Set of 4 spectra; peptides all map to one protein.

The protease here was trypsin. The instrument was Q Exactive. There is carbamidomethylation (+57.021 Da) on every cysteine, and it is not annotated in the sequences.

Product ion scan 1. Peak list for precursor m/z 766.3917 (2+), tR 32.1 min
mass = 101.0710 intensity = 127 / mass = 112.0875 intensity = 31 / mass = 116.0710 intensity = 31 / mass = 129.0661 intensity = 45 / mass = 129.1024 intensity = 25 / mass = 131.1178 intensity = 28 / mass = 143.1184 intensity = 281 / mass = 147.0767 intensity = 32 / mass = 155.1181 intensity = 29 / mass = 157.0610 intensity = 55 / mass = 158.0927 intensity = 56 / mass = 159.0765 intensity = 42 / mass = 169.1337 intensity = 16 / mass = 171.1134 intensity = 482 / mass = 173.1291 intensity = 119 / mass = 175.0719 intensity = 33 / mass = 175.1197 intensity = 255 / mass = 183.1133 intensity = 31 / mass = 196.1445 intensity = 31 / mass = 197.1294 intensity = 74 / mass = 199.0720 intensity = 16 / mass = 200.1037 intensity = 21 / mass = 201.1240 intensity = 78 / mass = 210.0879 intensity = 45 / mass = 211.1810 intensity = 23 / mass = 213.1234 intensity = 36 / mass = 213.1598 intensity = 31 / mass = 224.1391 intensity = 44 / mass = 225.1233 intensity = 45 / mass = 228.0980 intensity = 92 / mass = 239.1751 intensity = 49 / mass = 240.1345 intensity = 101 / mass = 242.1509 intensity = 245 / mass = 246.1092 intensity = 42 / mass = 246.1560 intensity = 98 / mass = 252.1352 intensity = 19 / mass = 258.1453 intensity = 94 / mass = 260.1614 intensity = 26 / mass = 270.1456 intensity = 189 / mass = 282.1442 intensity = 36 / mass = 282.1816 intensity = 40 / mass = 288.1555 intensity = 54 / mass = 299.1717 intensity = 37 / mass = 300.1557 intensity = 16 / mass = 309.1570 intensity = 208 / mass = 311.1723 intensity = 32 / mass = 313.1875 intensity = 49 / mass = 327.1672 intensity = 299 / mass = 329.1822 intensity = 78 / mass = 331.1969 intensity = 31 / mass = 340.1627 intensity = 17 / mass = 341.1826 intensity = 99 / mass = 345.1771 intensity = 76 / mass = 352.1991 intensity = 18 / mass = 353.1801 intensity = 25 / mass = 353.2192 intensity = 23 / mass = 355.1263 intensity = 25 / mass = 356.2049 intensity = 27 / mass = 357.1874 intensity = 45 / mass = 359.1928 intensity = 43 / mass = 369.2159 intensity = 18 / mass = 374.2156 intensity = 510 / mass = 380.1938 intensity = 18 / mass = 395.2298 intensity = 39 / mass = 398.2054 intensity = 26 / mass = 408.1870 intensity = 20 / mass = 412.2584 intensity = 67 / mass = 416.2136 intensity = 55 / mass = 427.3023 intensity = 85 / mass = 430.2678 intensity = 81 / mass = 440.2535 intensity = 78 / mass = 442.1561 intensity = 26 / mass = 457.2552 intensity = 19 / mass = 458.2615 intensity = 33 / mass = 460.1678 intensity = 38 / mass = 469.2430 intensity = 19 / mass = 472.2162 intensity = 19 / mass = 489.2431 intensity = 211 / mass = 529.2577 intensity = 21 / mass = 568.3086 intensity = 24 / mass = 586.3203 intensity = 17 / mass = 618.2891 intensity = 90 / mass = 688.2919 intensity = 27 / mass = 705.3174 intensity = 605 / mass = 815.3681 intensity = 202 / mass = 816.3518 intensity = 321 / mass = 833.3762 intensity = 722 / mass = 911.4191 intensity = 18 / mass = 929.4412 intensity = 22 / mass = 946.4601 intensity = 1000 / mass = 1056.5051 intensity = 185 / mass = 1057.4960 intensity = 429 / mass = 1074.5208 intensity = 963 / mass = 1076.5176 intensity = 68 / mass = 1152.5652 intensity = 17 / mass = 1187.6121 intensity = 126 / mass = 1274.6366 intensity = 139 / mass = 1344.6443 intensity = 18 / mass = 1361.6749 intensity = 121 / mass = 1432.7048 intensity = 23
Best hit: VASSIQIQSEDQAR
Posterior probability: 99%
Runners-up: n/a
Peak assignments: y8 at 946.4601 | y9 at 1074.5208 | y7 at 833.3762 | y6 at 705.3174 | y3 at 374.2156 | b2 at 171.1134 | y9-NH3 at 1057.4960 | y7-NH3 at 816.3518 | b4-H2O at 327.1672 | a2 at 143.1184 | y1 at 175.1197 | internal IQ at 242.1509 | y4 at 489.2431 | y7-H2O at 815.3681 | internal SSI-H2O at 270.1456 | y9-H2O at 1056.5051 | y11 at 1274.6366 | imm. Q at 101.0710 | y10 at 1187.6121 | y12 at 1361.6749 | internal SI-CO at 173.1291 | b3-H2O at 240.1345 | y2 at 246.1560 | b3 at 258.1453 | internal ASS-H2O at 228.0980 | y5 at 618.2891 | a5 at 430.2678 | internal SI at 201.1240 | internal SIQ at 329.1822 | b5-H2O at 440.2535 | b4 at 345.1771 | y1-NH3 at 158.0927 | internal SSIQ at 416.2136 | internal SS-H2O at 157.0610 | internal SSI at 288.1555 | y3-NH3 at 357.1874 | internal ASSI at 359.1928 | internal ASS at 246.1092 | internal AS at 159.0765 | internal QSED at 460.1678 | internal SS at 175.0719 | b5 at 458.2615 | internal SIQ-H2O at 311.1723 | internal SS-CO at 147.0767 | internal SI-H2O at 183.1133 | imm. R-NH3 at 112.0875 | y6-NH3 at 688.2919 | y3-H2O at 356.2049 | b6-H2O at 568.3086 | y13 at 1432.7048 | y8-NH3 at 929.4412 | internal QA at 200.1037 | y7-H2O++ at 408.1870 | y4-NH3 at 472.2162 | y12-NH3 at 1344.6443 | b6 at 586.3203

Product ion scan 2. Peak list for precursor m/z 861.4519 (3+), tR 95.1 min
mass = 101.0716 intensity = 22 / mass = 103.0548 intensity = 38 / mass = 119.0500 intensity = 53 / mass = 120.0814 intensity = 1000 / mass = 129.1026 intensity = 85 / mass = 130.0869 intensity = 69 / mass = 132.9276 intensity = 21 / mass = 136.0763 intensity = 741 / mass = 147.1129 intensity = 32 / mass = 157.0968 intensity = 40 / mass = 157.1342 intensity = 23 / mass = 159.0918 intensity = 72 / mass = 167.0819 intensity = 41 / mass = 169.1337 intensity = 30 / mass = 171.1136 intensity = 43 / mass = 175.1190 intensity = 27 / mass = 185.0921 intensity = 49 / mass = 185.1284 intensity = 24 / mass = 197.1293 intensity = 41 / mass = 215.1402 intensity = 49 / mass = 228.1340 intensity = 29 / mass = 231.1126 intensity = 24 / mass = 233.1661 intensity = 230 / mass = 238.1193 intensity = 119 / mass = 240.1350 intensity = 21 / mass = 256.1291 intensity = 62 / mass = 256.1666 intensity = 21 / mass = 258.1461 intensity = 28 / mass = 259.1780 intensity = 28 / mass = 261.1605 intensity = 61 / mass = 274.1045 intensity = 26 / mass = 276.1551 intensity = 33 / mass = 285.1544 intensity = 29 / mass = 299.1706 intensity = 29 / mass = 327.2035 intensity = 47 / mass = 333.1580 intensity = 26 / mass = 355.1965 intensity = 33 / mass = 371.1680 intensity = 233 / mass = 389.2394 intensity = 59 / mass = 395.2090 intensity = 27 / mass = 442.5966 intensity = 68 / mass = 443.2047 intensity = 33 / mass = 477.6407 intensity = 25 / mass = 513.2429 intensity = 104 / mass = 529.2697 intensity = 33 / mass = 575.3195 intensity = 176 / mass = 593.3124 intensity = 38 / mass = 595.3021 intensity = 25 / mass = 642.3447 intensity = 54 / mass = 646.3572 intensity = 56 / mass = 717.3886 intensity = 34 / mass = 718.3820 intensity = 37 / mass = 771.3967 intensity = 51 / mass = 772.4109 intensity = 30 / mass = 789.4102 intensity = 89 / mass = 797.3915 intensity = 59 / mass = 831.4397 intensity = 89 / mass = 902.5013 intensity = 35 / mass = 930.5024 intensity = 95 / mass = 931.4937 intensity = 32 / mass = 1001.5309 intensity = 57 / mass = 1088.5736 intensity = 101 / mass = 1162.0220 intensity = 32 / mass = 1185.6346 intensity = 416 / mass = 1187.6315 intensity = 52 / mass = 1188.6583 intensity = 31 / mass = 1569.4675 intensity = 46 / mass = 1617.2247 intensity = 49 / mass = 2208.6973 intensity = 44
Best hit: FIGDTLAALGQFYPSAVNAAWLEK
Posterior probability: 99%
Runners-up: n/a
Peak assignments: imm. F at 120.0814 | imm. Y at 136.0763 | y11 at 1185.6346 | a2 at 233.1661 | y4 at 575.3195 | internal PSA-H2O at 238.1193 | y10 at 1088.5736 | y8 at 930.5024 | b8 at 789.4102 | y7 at 831.4397 | y1-H2O at 129.1026 | imm. W at 159.0918 | y1-NH3 at 130.0869 | internal PSA at 256.1291 | b2 at 261.1605 | y3 at 389.2394 | y9 at 1001.5309 | y5 at 646.3572 | b8-H2O at 771.3967 | internal PS at 185.0921 | internal TL at 215.1402 | internal IG at 171.1136 | internal PS-H2O at 167.0819 | internal TL-H2O at 197.1293 | internal PS-CO at 157.0968 | y11++ at 593.3124 | b7 at 718.3820 | b9 at 902.5013 | y6 at 717.3886 | y2 at 276.1551 | internal PSAV at 355.1965 | internal NAAW at 443.2047 | y1 at 147.1129 | internal LGQ at 299.1706 | internal AVN at 285.1544 | y2-H2O at 258.1461 | internal GDT at 274.1045 | internal GQF at 333.1580 | internal LA at 185.1284 | internal LA-CO at 157.1342 | imm. Q at 101.0716 | internal LAA at 256.1666

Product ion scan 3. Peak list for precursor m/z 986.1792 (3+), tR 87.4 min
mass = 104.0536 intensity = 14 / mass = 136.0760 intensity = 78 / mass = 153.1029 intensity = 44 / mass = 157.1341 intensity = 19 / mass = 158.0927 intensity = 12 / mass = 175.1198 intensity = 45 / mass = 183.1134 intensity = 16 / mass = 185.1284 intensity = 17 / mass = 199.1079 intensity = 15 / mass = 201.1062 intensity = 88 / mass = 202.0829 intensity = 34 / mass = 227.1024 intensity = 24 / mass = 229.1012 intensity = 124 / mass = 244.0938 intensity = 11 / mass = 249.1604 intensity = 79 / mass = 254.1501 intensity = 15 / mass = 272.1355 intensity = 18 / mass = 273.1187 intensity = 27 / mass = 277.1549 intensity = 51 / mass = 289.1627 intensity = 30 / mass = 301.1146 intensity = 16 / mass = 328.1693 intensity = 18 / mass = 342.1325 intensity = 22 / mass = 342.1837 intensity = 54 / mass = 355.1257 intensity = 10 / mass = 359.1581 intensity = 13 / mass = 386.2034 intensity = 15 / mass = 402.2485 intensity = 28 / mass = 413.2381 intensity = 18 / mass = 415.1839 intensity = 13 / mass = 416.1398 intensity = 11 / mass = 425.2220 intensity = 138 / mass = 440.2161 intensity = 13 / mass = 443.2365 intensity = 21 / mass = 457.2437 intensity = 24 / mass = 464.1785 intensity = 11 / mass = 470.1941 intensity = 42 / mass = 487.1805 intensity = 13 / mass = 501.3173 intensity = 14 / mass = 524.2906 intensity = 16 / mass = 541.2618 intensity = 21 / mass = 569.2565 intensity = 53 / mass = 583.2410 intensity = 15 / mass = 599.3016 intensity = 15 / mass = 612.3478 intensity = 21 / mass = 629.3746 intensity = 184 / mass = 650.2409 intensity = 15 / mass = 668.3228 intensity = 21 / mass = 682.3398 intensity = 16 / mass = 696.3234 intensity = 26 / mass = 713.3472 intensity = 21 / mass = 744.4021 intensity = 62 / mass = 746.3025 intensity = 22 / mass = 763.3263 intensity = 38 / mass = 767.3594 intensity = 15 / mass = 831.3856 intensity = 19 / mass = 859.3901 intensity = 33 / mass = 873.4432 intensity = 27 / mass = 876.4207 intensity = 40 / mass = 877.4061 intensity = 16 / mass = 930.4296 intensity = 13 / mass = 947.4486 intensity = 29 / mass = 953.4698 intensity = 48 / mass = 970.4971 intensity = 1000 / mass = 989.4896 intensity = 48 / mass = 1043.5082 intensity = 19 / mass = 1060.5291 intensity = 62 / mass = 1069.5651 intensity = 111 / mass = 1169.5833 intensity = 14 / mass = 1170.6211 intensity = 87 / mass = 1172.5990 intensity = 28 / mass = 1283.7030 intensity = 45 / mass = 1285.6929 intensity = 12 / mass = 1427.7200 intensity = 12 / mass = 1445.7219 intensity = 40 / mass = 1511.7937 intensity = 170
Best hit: IYANDADLLAISNAPMLTVPEDQVINR
Posterior probability: 99%
Runners-up: n/a
Peak assignments: y8 at 970.4971 | y5 at 629.3746 | y13 at 1511.7937 | internal PM at 229.1012 | y9 at 1069.5651 | internal PM-CO at 201.1062 | y10 at 1170.6211 | a2 at 249.1604 | imm. Y at 136.0760 | b10 at 1060.5291 | y6 at 744.4021 | internal PML at 342.1837 | internal PEDQV at 569.2565 | b2 at 277.1549 | b9 at 989.4896 | y8-NH3 at 953.4698 | y11 at 1283.7030 | y1 at 175.1198 | b8 at 876.4207 | b14 at 1445.7219 | b7 at 763.3263 | internal SN at 202.0829 | b8-NH3 at 859.3901 | y2 at 289.1627 | y3 at 402.2485 | y7 at 873.4432 | internal SNA at 273.1187 | internal PE at 227.1024 | b7-NH3 at 746.3025 | internal PED at 342.1325 | internal PMLT at 443.2365 | y5-NH3 at 612.3478 | b10-NH3 at 1043.5082 | internal LA-CO at 157.1341 | internal ADLL at 413.2381 | y2-NH3 at 272.1355 | internal LA at 185.1284 | internal AND at 301.1146 | internal PEDQVI at 682.3398 | internal PE-CO at 199.1079 | internal AISN at 386.2034 | y4 at 501.3173 | imm. M at 104.0536 | internal DADL at 415.1839 | b14-H2O at 1427.7200 | y1-NH3 at 158.0927 | internal YAND at 464.1785 | internal DQ at 244.0938 | internal NDAD at 416.1398

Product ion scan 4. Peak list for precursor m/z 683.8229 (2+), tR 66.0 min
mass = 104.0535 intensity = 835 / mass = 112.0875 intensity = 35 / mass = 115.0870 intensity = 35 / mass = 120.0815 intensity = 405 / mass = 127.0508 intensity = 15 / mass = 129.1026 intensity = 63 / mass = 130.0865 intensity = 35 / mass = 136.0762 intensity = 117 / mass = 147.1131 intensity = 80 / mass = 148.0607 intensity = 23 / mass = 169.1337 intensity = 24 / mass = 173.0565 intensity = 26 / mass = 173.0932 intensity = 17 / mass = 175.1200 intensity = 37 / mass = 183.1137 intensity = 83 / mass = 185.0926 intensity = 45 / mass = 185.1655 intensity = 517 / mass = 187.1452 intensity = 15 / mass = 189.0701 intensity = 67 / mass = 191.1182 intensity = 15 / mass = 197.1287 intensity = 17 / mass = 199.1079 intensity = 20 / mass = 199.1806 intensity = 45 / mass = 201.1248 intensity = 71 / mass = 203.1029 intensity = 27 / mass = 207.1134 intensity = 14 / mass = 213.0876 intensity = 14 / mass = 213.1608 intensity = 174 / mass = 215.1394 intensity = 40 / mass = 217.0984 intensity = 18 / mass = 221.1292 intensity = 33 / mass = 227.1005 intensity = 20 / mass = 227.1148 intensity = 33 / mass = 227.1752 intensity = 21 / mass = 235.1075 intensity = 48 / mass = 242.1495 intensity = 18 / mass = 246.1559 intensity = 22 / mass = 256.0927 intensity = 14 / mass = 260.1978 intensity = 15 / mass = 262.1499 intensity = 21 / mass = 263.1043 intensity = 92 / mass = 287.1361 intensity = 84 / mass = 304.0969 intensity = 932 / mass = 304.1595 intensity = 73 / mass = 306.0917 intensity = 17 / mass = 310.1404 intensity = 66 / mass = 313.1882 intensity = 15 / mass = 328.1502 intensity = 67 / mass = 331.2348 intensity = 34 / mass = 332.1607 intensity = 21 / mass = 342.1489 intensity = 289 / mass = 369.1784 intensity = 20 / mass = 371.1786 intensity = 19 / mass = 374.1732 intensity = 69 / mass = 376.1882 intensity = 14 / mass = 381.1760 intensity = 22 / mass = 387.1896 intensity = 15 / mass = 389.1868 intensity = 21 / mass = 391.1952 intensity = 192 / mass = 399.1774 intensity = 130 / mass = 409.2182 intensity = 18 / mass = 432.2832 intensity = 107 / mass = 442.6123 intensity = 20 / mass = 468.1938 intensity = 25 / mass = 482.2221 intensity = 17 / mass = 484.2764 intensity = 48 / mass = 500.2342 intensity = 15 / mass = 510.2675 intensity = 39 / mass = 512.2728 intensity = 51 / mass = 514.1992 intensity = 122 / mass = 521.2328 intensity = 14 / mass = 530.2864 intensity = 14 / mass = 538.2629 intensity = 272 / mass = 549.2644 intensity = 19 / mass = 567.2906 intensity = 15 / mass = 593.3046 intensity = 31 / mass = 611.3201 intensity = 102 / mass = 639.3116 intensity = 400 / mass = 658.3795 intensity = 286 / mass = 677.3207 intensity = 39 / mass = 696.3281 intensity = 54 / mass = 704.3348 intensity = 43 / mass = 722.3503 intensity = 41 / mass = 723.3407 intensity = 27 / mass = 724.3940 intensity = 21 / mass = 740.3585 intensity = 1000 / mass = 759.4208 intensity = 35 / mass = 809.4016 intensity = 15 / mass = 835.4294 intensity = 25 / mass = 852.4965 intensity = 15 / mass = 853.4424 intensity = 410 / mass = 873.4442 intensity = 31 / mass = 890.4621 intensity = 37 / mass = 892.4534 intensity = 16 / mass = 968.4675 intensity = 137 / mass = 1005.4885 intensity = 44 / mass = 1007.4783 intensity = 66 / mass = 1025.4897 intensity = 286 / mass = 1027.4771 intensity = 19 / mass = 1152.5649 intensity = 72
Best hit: (-17.03)-QVMGDITTFSRE
Posterior probability: 99%
Runners-up: n/a
Peak assignments: y6 at 740.3585 | internal MGD at 304.0969 | imm. M at 104.0535 | y7 at 853.4424 | imm. F at 120.0815 | y5 at 639.3116 | b3 at 342.1489 | y9 at 1025.4897 | y4 at 538.2629 | y3 at 391.1952 | y8 at 968.4675 | b5 at 514.1992 | y2-NH3 at 287.1361 | a2 at 183.1137 | y2 at 304.1595 | internal MG at 189.0701 | y9-H2O at 1007.4783 | internal FS at 235.1075 | internal TT-H2O at 185.0926 | y6-H2O at 722.3503 | internal IT at 215.1394 | imm. R-NH3 at 112.0875 | internal TT at 203.1029 | internal GD at 173.0565 | y7-H2O at 835.4294 | y1 at 148.0607 | internal FS-H2O at 217.0984 | internal IT-H2O at 197.1287 | internal GDIT at 387.1896 | internal IT-CO at 187.1452 | internal FS-CO at 207.1134 | y4-NH3 at 521.2328
Likely also present: VIFDMTPETALK, 2+, precursor 682.86. Ions: y1 at 147.1131 | b2 at 213.1608 | y2 at 260.1978 | y3 at 331.2348 | y4 at 432.2832 | y6 at 658.3795 | y7 at 759.4208 | y8 at 890.4621 | y9 at 1005.4885 | y10 at 1152.5649

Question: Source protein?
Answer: Chemotaxis protein CheW (HMPREF9195_02115, A0AA87NPI0, Treponema medium).

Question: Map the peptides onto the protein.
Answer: FIGDTLAALGQFYPSAVNAAWLEK (206-229), VASSIQIQSEDQAR (239-252), IYANDADLLAISNAPMLTVPEDQVINR (318-344), QVMGDITTFSRE (434-445).

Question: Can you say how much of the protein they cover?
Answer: 77 of 445 residues, which is 17%.